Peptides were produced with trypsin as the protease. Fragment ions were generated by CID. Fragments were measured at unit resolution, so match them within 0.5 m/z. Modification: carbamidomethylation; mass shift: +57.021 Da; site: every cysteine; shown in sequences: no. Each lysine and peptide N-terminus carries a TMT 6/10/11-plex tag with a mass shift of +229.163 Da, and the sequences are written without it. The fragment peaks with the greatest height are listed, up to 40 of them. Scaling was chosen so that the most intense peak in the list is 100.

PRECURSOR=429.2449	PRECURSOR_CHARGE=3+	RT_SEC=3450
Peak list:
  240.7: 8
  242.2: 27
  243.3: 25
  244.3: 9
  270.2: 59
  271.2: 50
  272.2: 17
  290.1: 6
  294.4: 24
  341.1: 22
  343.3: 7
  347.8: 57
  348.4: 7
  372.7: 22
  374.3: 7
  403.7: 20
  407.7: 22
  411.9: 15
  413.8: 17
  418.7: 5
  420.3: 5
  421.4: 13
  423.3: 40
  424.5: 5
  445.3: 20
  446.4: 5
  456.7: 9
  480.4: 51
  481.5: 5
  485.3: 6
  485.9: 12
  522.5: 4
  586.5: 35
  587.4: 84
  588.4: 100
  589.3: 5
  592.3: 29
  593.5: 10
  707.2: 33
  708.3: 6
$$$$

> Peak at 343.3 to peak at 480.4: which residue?
gap=137.1; residue=histidine (H); residue mass=137.1

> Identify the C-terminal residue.
R, arginine.

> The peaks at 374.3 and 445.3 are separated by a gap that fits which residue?
Gap 71.0: alanine (A), residue mass 71.0.

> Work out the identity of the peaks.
[(374.3, "y3"), (445.3, "y4"), (592.3, "y5"), (707.2, "y6"), (403.7, "y7^2"), (343.3, "b1"), (480.4, "b2"), (240.7, "b2^2"), (347.8, "b4^2"), (421.4, "b5^2"), (456.7, "b6^2"), (423.3, "precursor-18^3"), (446.4, "y4 iso1"), (481.5, "b2 iso1"), (708.3, "y6 iso1")]

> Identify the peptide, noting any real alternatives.
LHVDFAQAR
Confidence: 0.99
Close rivals: none found

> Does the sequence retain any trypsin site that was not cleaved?
No missed cleavages.

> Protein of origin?
Ecto-NOX disulfide-thiol exchanger 1 (Enox1, Q8BHR2), residues 214 to 222 (not unique: other genes encoding it, 1).

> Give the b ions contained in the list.
b1, b2, b4, b5 and b6.

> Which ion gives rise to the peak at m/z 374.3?
Ion: y3. m/z: 374.3. Corresponds to the last 3 residues (QAR), charge 1+.